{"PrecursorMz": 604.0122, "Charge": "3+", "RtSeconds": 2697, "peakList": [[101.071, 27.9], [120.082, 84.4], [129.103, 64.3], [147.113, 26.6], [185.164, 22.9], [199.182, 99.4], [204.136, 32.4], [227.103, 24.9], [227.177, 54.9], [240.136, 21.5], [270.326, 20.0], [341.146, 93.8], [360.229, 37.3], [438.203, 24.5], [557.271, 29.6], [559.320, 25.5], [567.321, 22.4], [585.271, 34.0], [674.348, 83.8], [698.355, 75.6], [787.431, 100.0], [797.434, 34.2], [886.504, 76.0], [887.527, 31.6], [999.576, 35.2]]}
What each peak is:
147.113 → y1
204.136 → y2
360.229 → y4
559.320 → y6
674.348 → y7
787.431 → y8
886.504 → y9
999.576 → y10
227.177 → b2
567.321 → b5
129.103 → y1-H2O
199.182 → a2
227.103 → int(PE)
341.146 → int(PEN)
438.203 → int(PENP)
585.271 → int(PENPF)
698.355 → int(PENPFI)
101.071 → immonium Q
120.082 → immonium F
Best hit: ILPENPFIVLDQAGVGK
Confidence in the match: very high, 99%
Alternatives: n/a
Modified residues: none
Calculated monoisotopic mass: 1809.0036 Da
Precursor error: +6.1 ppm
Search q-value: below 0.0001
Residues the ladder does not order: P3-N5, P6-F7, Q12-A13, G14-V15

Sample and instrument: The material is from Desulfofundulus sp. TPOSR. Recorded for this sample: strain: TPOSR (DSM 110707); genome: GCF_011393055.1; material: cells; treatment: lactate (20 mM) as electron donor; time: mid-exponential phase. Protease for the digest: trypsin. How were the spectra acquired? On Orbitrap Exploris 480, using HCD.